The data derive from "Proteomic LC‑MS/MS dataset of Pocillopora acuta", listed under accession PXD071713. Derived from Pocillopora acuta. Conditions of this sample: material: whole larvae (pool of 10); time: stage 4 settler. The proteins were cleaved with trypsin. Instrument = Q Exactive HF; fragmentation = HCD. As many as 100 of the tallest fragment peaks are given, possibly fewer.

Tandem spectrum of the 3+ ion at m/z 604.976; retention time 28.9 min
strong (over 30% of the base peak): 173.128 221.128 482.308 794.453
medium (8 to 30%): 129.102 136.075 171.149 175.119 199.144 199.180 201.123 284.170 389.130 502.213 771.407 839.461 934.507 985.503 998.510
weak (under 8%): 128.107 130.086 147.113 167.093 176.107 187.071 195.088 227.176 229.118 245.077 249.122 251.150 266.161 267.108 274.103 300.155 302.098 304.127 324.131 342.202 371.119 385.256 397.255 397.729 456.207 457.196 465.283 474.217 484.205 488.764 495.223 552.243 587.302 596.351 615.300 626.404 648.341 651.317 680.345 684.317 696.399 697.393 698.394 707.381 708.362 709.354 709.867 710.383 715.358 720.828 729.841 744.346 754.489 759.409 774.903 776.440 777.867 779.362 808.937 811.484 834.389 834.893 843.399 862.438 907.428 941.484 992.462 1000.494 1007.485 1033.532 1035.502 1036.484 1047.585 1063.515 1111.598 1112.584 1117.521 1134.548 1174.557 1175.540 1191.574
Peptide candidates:
- SISGEDLLGM(ox)PTAQLHK (very strong, 99%)
Mods: oxidation on M10
Molecular formula: C77H129N21O27S
Share of listed intensity explained: 36%
Fragment assignments:
- y(1)-H2O, 129.10
- y(1)-NH3, 130.09
- y(1), 147.11
- a(2), 173.13
- b(2), 201.12
- y(2)-H2O, 266.16
- internal SGE, 274.10
- y(2), 284.17
- internal GED, 302.10
- internal DLL, 342.20
- internal SGED, 389.13
- y(3), 397.26
- y(7) 2+, 397.73
- b(5)-H2O, 456.21
- b(5), 474.22
- y(5), 596.35
- internal PTAQLH, 648.34
- b(7)-H2O, 684.32
- y(6), 697.39
- y(7)-H2O, 776.44
- y(7), 794.45
- y(9)-CH4SO, 934.51
- y(8), 941.48
- y(9), 998.51
- y(10), 1111.60